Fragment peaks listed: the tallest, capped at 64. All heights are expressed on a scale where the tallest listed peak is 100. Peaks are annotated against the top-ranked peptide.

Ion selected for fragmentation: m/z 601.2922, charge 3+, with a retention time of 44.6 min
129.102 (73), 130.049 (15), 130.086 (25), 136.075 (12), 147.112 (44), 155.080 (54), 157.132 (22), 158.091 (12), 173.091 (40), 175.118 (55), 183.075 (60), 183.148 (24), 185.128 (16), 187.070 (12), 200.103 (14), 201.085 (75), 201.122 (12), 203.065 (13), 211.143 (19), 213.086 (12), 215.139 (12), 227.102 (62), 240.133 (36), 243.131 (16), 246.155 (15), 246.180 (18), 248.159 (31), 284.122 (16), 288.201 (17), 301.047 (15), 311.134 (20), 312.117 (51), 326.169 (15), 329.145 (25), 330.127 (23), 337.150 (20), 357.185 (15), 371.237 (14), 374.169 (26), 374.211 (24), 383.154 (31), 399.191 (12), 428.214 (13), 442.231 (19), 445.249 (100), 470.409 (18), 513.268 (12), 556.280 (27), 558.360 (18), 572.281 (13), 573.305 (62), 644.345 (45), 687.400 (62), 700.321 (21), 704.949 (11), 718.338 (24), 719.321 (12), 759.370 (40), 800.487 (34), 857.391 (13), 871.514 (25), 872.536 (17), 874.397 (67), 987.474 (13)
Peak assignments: 175.12 [y1], 246.16 [y2], 374.21 [y3], 445.25 [y4], 573.31 [y5], 644.35 [y6], 759.37 [y7], 874.40 [y8], 987.47 [y9], 718.34 [b6], 158.09 [y1-NH3], 357.19 [y3-NH3], 556.28 [y5-NH3], 240.13 [b2-H2O], 700.32 [b6-H2O], 399.19 [b7-H2O^2+], 326.17 [int PLD], 374.17 [int PEF]
Peptide candidates:
* EKPEFSPLDDAQAQAR 0.99
PTMs: none | Molecular formula: C77H120N22O28 | Theoretical neutral mass: 1800.8642 Da | Precursor mass error: -5.3 ppm | Bond coverage: 10 of 15 | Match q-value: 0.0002 | Precursor neutral mass: 1800.855 Da

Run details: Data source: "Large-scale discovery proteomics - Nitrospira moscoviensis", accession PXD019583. The analysed material came from Nitrospira moscoviensis. Recorded for this sample: run type: fraction series; strain: M-1; genome: NZ_CP011801.1; material: cells; medium: NOB mineral salts medium with nitrite; setting: membrane bioreactor, steady state; extract: soluble protein fraction, high pH reversed-phase fractionated; fraction: high pH fraction 2. The proteins were cleaved with trypsin. These spectra were measured on Q Exactive.